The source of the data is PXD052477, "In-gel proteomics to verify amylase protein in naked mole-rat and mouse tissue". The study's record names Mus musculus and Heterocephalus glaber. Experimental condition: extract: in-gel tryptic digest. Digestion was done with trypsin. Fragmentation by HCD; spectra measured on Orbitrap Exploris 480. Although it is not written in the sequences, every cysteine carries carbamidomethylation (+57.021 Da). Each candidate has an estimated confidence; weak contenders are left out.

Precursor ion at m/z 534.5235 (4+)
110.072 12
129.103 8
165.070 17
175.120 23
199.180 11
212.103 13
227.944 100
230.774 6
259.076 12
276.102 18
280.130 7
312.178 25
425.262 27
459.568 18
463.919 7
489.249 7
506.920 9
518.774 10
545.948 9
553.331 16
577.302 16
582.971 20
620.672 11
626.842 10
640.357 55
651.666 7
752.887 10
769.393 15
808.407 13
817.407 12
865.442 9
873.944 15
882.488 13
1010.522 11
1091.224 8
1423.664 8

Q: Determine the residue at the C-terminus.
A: R, that is, arginine.

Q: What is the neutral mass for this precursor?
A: (m/z − 1.00728) × 4 = 2134.065 Da.

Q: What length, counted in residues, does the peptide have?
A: 17 residues long.

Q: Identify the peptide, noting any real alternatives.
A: M(ox)QILEDHNKQLESQLHR (confident)

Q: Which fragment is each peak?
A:
imm H 110.072
y1 175.120
b2-CH4SO 212.103
b2-NH3 259.076
b2 276.102
y2 312.178
y3 425.262
y11+++ 463.919
y4 553.331
y14+++ 582.971
y15+++ 620.672
y10++ 626.842
y5 640.357
y12++ 752.887
y6 769.393
y13-H2O++ 808.407
y13++ 817.407
y7-NH3 865.442
y14++ 873.944
y7 882.488

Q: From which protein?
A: Dystrophin (Dmd, P11531, Mus musculus), residues 3569 to 3585; number of other genes with the same peptide: 5.